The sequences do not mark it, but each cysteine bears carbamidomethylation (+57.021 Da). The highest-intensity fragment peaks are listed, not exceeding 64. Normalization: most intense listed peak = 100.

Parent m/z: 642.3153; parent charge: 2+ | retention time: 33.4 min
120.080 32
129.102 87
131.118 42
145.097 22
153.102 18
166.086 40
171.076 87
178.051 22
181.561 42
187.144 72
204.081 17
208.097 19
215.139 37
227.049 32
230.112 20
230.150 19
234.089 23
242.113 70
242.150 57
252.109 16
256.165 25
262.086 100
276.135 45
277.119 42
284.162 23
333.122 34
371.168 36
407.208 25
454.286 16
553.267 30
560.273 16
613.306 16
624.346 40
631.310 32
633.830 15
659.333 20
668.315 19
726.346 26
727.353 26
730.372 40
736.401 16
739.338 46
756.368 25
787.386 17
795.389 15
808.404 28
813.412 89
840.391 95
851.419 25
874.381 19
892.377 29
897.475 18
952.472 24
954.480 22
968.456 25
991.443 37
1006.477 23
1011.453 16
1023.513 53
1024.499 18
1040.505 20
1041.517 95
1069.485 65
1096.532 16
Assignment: TLTQTADGRSSF (confident)
Modifications: none | Species: Homo sapiens | Order not fixed by the main ion series: T1-L2, A6-D7, G8-S11
Marked peaks: 120.080 [imm(F)]; 166.086 [y1]; 187.144 [a2]; 215.139 [b2]; 553.267 [y5]; 739.338 [y7]; 840.391 [y8]; 968.456 [y9]; 1069.485 [y10]
Apparently also in the isolation window: TCATDTKNVQF, 2+, precursor 642.80. Ions: 262.086 [b2]; 333.122 [b3]; 736.401 [y6]; 952.472 [y8]; 1023.513 [y9]

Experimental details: The sample was obtained from Homo sapiens. enzyme=chymotrypsin. Recorded with HCD fragmentation (instrument: Orbitrap Eclipse).